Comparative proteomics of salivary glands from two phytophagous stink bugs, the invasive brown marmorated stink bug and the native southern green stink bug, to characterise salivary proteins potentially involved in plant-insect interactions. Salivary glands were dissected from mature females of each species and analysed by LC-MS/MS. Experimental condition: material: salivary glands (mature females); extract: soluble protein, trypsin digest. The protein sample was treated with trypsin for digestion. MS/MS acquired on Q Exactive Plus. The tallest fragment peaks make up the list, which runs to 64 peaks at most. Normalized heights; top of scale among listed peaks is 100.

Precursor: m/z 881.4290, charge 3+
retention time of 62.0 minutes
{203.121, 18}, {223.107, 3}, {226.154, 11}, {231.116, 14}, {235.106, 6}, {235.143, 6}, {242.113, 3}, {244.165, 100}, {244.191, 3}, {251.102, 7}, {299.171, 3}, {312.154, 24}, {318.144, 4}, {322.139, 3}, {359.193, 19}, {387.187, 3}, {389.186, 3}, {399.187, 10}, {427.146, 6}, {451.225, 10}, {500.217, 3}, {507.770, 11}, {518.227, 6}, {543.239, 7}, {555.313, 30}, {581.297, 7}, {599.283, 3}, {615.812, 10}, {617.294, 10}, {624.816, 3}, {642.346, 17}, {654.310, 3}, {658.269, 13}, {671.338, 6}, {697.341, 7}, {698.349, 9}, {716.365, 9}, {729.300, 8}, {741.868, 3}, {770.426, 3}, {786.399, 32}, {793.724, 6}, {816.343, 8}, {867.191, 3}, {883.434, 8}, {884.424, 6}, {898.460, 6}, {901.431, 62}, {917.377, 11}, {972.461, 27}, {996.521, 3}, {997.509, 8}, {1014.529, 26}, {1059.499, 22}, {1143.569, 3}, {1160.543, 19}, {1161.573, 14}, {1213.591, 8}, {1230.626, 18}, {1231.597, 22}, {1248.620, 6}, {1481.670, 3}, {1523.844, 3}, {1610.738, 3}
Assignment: MVGTEVVNAIFSYATSADGSSPVDPK
Reliability: high, 99%
Theoretical neutral mass: 2641.2581 Da
Mass error: +2.7 ppm
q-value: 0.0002
Stretches of unproven order: M1-V2, G3-T4, N8-I10, Y13-A14, A17-D18, G19-S20, P22-V23, P25-K26
Fragment assignments:
{203.121, 18} (a2), {223.107, 3} (internal SY-28), {226.154, 11} (y2-18), {231.116, 14} (b2), {235.106, 6} (internal FS), {235.143, 6} (?), {242.113, 3} (?), {244.165, 100} (y2), {244.191, 3} (?), {251.102, 7} (internal SY), {299.171, 3} (internal NAI), {312.154, 24} (internal PVD), {318.144, 4} (?), {322.139, 3} (internal SYA), {359.193, 19} (y3), {387.187, 3} (internal VGTE), {389.186, 3} (b4), {399.187, 10} (internal SPVD), {427.146, 6} (?), {451.225, 10} (?), {500.217, 3} (b5-18), {507.770, 11} (?), {518.227, 6} (b5), {543.239, 7} (?), {555.313, 30} (y5), {581.297, 7} (?), {599.283, 3} (b6-18), {615.812, 10} (?), {617.294, 10} (b6), {624.816, 3} (?), {642.346, 17} (y6), {654.310, 3} (?), {658.269, 13} (?), {671.338, 6} (?), {697.341, 7} (?), {698.349, 9} (b7-18), {716.365, 9} (b7), {729.300, 8} (?), {741.868, 3} (?), {770.426, 3} (?), {786.399, 32} (y8), {793.724, 6} (?), {816.343, 8} (?), {867.191, 3} (?), {883.434, 8} (b9-18), {884.424, 6} (b9-17), {898.460, 6} (?), {901.431, 62} (?), {917.377, 11} (?), {972.461, 27} (y10), {996.521, 3} (b10-18), {997.509, 8} (b10-17), {1014.529, 26} (b10), {1059.499, 22} (y11), {1143.569, 3} (?), {1160.543, 19} (y12), {1161.573, 14} (?), {1213.591, 8} (?), {1230.626, 18} (b12-18), {1231.597, 22} (?), {1248.620, 6} (b12), {1481.670, 3} (y15), {1523.844, 3} (?), {1610.738, 3} (y16-18)